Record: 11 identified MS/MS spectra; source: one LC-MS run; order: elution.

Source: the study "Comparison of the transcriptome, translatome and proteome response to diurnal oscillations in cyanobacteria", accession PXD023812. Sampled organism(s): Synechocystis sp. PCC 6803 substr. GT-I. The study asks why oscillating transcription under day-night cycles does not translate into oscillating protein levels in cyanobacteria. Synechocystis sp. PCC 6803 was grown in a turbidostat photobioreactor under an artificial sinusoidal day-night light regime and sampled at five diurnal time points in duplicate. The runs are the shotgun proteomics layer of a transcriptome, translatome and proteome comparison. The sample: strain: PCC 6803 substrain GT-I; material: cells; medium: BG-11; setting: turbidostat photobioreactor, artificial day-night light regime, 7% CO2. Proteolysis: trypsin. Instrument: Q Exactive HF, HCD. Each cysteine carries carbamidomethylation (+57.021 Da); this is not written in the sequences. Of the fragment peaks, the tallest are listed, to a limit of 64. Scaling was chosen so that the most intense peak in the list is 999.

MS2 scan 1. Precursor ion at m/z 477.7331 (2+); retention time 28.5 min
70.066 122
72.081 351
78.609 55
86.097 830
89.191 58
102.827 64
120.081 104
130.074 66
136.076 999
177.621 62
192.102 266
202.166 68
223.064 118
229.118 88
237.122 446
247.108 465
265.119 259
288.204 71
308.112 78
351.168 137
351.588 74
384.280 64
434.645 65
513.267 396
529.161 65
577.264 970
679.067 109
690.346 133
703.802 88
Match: YTLPEM[Oxidation]GK
Certainty: good
Calculated monoisotopic mass: 953.4528 Da
Residues whose order the peaks leave open: Y1-T2, P4-E5, M6-K8
Ion assignments: imm. P at 70.066, imm. L/I at 86.097, imm. Y at 136.076, a2 at 237.122, b2-H2O at 247.108, b2 at 265.119, y3 at 351.168, y5-CH4SO at 513.267, y5 at 577.264, y6 at 690.346

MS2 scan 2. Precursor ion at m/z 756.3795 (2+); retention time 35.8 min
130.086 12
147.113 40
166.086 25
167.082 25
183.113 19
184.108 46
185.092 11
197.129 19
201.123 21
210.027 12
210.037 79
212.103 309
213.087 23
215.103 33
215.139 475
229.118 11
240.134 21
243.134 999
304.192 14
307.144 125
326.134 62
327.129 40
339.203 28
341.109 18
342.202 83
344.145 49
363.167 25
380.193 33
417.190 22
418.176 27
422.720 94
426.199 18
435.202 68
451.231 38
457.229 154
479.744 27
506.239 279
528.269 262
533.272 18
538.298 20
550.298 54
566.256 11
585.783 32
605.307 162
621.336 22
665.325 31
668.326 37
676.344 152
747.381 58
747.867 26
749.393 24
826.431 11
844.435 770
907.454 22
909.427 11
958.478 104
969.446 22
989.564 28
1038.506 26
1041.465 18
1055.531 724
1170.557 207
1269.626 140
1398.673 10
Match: LEVDPNPAAVAQCK
Certainty: firm
Calculated monoisotopic mass: 1510.7450 Da
Residues whose order the peaks leave open: none
Ion assignments: y1-NH3 at 130.086, y1 at 147.113, internal-PN-CO at 184.108, internal-DP-CO at 185.092, internal-EV-CO at 201.123, internal-PN at 212.103, internal-DP at 213.087, internal-VD at 215.103, a2 at 215.139, internal-EV at 229.118, internal-PAA at 240.134, b2 at 243.134, y2 at 307.144, internal-EVD-H2O at 326.134, internal-DPN at 327.129, internal-PAAV at 339.203, b3 at 342.202, internal-EVD at 344.145, internal-PNPA at 380.193, y3-H2O at 417.190, y3-NH3 at 418.176, y8 2+ at 422.720, internal-VDPN at 426.199, y3 at 435.202, internal-PNPAA at 451.231, b4 at 457.229, y9 2+ at 479.744, y4 at 506.239, y10 2+ at 528.269, internal-PAAVAQ at 538.298, internal-PNPAAV at 550.298, y11 2+ at 585.783, y5 at 605.307, b6 at 668.326, y6 at 676.344, y7 at 747.381, precursor-NH3 2+ at 747.867, y8 at 844.435, b9 at 907.454, y9 at 958.478, y10-NH3 at 1038.506, y10 at 1055.531, y11 at 1170.557, y12 at 1269.626, y13 at 1398.673

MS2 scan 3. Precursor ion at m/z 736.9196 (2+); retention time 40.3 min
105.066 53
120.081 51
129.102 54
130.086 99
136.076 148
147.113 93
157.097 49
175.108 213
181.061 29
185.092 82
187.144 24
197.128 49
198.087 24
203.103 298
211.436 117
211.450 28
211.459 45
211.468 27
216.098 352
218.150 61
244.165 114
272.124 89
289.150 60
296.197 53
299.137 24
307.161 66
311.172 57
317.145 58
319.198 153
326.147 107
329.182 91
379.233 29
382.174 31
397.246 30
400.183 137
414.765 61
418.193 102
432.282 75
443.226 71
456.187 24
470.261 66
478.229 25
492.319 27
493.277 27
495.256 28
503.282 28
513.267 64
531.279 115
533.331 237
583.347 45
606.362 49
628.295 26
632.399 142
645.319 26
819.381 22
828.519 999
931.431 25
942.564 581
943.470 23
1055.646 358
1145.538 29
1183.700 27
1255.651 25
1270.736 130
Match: TTSQLNPVVTITAK
Certainty: firm
Calculated monoisotopic mass: 1471.8246 Da
Residues whose order the peaks leave open: P7-V8
Ion assignments: y1-H2O at 129.102, y1-NH3 at 130.086, y1 at 147.113, a2 at 175.108, b2-H2O at 185.092, internal-PV at 197.128, internal-SQ-H2O at 198.087, b2 at 203.103, internal-SQ at 216.098, y2 at 218.150, b3-H2O at 272.124, internal-PVV at 296.197, internal-TSQ-H2O at 299.137, internal-NPV at 311.172, internal-TSQ at 317.145, y3 at 319.198, internal-SQL at 329.182, internal-PVVT at 397.246, b4-H2O at 400.183, y8 2+ at 414.765, b4 at 418.193, y4 at 432.282, internal-SQLN at 443.226, a5 at 503.282, b5-H2O at 513.267, b5 at 531.279, y5 at 533.331, y11-H2O 2+ at 583.347, b6-NH3 at 628.295, y6 at 632.399, b6 at 645.319, y8 at 828.519, y9 at 942.564, y10 at 1055.646, y11 at 1183.700, y12 at 1270.736

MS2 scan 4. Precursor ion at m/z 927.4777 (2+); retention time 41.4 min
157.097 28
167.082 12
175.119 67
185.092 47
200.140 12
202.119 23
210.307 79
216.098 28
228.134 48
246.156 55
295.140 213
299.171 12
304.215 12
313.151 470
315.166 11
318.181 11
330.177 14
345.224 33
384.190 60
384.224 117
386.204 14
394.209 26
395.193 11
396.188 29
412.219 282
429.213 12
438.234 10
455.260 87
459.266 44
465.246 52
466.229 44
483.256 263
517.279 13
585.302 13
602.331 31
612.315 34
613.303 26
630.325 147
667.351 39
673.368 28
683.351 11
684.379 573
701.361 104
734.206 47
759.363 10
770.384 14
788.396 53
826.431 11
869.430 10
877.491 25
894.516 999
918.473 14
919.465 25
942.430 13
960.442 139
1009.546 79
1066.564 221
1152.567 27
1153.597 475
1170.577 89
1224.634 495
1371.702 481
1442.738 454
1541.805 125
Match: SPQWMSKVGLEWLHR
Certainty: good
Calculated monoisotopic mass: 1852.9407 Da
Residues whose order the peaks leave open: S1-P2, W4-H14
Ion assignments: a2 at 157.097, b2-H2O at 167.082, y1 at 175.119, b2 at 185.092, b3-H2O at 295.140, b3 at 313.151, b11-H2O 2+ at 613.303, y13-H2O 2+ at 826.431, precursor-H2O 2+ at 918.473, y12 at 1541.805

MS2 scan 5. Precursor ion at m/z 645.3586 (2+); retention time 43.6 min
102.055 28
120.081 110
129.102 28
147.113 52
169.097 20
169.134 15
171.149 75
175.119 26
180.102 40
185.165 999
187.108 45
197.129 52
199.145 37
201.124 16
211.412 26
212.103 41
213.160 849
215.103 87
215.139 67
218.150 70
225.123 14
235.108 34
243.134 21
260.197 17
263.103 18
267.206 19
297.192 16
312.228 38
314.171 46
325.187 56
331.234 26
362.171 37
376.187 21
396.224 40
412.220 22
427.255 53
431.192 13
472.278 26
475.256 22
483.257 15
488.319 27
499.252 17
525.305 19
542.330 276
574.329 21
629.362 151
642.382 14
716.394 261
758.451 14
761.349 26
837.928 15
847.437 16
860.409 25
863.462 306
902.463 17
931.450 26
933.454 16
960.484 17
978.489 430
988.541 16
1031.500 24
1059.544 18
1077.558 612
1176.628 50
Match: IVVDFSSPNIAK
Certainty: firm
Calculated monoisotopic mass: 1288.7027 Da
Residues whose order the peaks leave open: P8-N9
Ion assignments: imm. F at 120.081, y1-H2O at 129.102, y1 at 147.113, internal-VV-CO at 171.149, a2 at 185.165, internal-VD-CO at 187.108, internal-VV at 199.145, y2-NH3 at 201.124, internal-PN at 212.103, b2 at 213.160, internal-VD at 215.103, y2 at 218.150, internal-FS at 235.108, internal-DF at 263.103, b3 at 312.228, internal-VVD at 314.171, internal-PNI at 325.187, y3 at 331.234, internal-VDF at 362.171, internal-PNIA at 396.224, internal-SPNI at 412.220, b4 at 427.255, y5-NH3 at 525.305, y5 at 542.330, b5 at 574.329, y6 at 629.362, y7 at 716.394, y8 at 863.462, y9-H2O at 960.484, y9 at 978.489, y10-H2O at 1059.544, y10 at 1077.558, y11 at 1176.628

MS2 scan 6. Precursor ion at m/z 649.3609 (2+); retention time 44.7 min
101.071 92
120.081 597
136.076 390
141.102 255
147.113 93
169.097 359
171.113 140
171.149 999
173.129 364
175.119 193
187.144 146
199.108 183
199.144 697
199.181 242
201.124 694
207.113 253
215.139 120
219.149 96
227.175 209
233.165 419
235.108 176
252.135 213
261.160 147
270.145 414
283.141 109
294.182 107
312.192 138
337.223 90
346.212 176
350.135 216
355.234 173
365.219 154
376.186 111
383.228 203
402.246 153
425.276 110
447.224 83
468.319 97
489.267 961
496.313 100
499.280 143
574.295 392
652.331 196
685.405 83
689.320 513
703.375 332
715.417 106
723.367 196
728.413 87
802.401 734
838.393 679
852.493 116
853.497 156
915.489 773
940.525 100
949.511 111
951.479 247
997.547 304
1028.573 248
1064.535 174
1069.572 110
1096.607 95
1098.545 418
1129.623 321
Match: APTILIDGDLNR
Certainty: firm
Calculated monoisotopic mass: 1296.7038 Da
Residues whose order the peaks leave open: A1-P2, G8-D9, L10-N11
Ion assignments: a2 at 141.102, b2 at 169.097, y1 at 175.119, b3-H2O at 252.135, b3 at 270.145, internal-PTI-H2O at 294.182, internal-PTI at 312.192, a4 at 355.234, b4-H2O at 365.219, b4 at 383.228, y3 at 402.246, internal-PTIL at 425.276, a5 at 468.319, b5 at 496.313, y5 at 574.295, y6 at 689.320, y7 at 802.401, y8 at 915.489, y9 at 1028.573, y10 at 1129.623
Further peaks fit a co-eluting peptide: VVFLDAYPTSGK (2+, m/z 648.85): y1 at 147.113, b2 at 199.144, b3 at 346.212, y5 at 489.267, y6 at 652.331, y7 at 723.367, y8 at 838.393, y9 at 951.479, y10 at 1098.545

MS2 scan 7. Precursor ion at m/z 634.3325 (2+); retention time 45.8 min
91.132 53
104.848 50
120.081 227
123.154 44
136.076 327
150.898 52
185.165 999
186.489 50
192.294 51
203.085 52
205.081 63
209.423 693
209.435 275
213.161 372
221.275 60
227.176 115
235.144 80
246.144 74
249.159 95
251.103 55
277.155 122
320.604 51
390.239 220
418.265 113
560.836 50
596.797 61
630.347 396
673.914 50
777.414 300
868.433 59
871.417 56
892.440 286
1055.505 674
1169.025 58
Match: IVYDFPDTGLK
Certainty: firm
Calculated monoisotopic mass: 1266.6496 Da
Residues whose order the peaks leave open: I1-V2, P6-D7, T8-K11
Ion assignments: imm. F at 120.081, imm. Y at 136.076, a2 at 185.165, b2 at 213.161, y4 at 418.265, y6 at 630.347, y7 at 777.414, y8 at 892.440, y9 at 1055.505

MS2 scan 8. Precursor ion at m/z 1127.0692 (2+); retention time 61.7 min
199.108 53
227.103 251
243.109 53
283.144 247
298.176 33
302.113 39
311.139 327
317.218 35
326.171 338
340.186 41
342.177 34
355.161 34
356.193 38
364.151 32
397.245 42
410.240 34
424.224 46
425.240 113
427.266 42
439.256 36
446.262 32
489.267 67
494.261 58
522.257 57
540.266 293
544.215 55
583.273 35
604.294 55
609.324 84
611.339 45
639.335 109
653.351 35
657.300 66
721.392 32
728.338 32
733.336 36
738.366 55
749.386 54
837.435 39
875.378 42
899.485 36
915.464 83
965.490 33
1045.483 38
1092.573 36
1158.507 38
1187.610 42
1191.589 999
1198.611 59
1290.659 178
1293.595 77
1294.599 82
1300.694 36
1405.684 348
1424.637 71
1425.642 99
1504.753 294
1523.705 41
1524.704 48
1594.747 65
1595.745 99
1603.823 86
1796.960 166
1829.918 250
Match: FYLPEVVDVPEQVEYEGIK
Certainty: firm
Calculated monoisotopic mass: 2252.1253 Da
Residues whose order the peaks leave open: F1-Y2, P4-E5, P10-E11, G17-K19
Ion assignments: internal-PE-CO at 199.108, internal-PE at 227.103, a2 at 283.144, b2 at 311.139, y3 at 317.218, internal-PEV at 326.171, internal-LPE at 340.186, internal-PEQ at 355.161, b3 at 424.224, internal-PEVV at 425.240, internal-LPEV at 439.256, y4 at 446.262, internal-PEVVD at 540.266, internal-PEQVE at 583.273, y5 at 609.324, internal-PEVVDV at 639.335, a6 at 721.392, y6 at 738.366, b6 at 749.386, y7 at 837.435, y16 2+ at 915.464, y8 at 965.490, y10 at 1191.589, y11 at 1290.659, y12 at 1405.684, y13 at 1504.753, y14 at 1603.823, y16 at 1829.918

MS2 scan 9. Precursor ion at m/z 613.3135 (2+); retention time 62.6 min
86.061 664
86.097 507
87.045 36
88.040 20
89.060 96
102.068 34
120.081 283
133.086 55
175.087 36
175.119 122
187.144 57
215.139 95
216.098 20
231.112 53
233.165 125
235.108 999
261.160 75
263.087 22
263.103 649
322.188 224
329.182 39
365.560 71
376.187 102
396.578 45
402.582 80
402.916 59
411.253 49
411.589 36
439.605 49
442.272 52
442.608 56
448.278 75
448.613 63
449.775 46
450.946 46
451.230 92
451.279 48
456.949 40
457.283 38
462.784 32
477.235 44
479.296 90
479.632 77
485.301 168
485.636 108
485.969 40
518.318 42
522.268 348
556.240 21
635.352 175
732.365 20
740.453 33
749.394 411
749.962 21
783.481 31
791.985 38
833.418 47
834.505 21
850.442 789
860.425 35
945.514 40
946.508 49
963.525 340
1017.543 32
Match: DFLTNLAEFR
Certainty: firm
Calculated monoisotopic mass: 1224.6139 Da
Residues whose order the peaks leave open: D1-F2
Ion assignments: imm. L/I at 86.097, a1 at 88.040, imm. F at 120.081, y1 at 175.119, internal-LT-CO at 187.144, internal-LT at 215.139, internal-TN at 216.098, internal-FL-CO at 233.165, a2 at 235.108, internal-FL at 261.160, b2 at 263.103, y2 at 322.188, internal-LTN at 329.182, b3 at 376.187, y3 at 451.230, b4 at 477.235, y4 at 522.268, y5 at 635.352, y6-NH3 at 732.365, y6 at 749.394, y7-NH3 at 833.418, y7 at 850.442, y8-H2O at 945.514, y8-NH3 at 946.508, y8 at 963.525

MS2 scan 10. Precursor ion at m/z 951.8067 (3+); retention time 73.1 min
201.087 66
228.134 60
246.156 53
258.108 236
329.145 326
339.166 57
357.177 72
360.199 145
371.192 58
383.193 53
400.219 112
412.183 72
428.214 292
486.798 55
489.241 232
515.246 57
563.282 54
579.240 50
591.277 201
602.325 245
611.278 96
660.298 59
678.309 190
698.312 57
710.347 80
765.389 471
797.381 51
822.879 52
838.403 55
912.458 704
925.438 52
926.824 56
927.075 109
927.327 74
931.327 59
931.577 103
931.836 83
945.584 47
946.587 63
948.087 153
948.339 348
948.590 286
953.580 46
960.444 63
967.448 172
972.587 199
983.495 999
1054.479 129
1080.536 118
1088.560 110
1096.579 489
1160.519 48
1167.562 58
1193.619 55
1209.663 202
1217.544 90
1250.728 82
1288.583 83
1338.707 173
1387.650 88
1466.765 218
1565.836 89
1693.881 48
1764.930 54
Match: GAEAVYSPEGQAQVQELIAFYLENAR
Certainty: firm
Calculated monoisotopic mass: 2852.3981 Da
Residues whose order the peaks leave open: G1-E3, P8-Q11, A25-R26
Ion assignments: internal-AE at 201.087, internal-QV at 228.134, y2 at 246.156, b3 at 258.108, b4 at 329.145, internal-VQE-H2O at 339.166, internal-VQE at 357.177, y3 at 360.199, internal-QEL at 371.192, a5 at 400.219, internal-PEGQ at 412.183, b5 at 428.214, y4 at 489.241, a6 at 563.282, b6 at 591.277, y5 at 602.325, internal-PEGQAQ at 611.278, b7-H2O at 660.298, b7 at 678.309, y6 at 765.389, y7 at 912.458, y8 at 983.495, y19 2+ at 1088.560, y9 at 1096.579, b12 at 1160.519, y10 at 1209.663, b13 at 1288.583, y11 at 1338.707, b14 at 1387.650, y12 at 1466.765, y13 at 1565.836, y14 at 1693.881, y15 at 1764.930

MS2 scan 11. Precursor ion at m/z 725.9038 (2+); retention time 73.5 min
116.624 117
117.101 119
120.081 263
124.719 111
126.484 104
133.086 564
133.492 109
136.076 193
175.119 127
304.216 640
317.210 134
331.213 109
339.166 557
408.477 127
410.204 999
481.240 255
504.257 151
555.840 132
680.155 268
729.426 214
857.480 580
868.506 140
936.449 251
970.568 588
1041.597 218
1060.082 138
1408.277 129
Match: [Gln->pyro-Glu]-QINAALQLLEQAR
Certainty: firm
Calculated monoisotopic mass: 1449.7940 Da
Residues whose order the peaks leave open: Q1-N3, L8-A12
Ion assignments: y1 at 175.119, b3 at 339.166, b4 at 410.204, b5 at 481.240, y6 at 729.426, y7 at 857.480, y8 at 970.568, y9 at 1041.597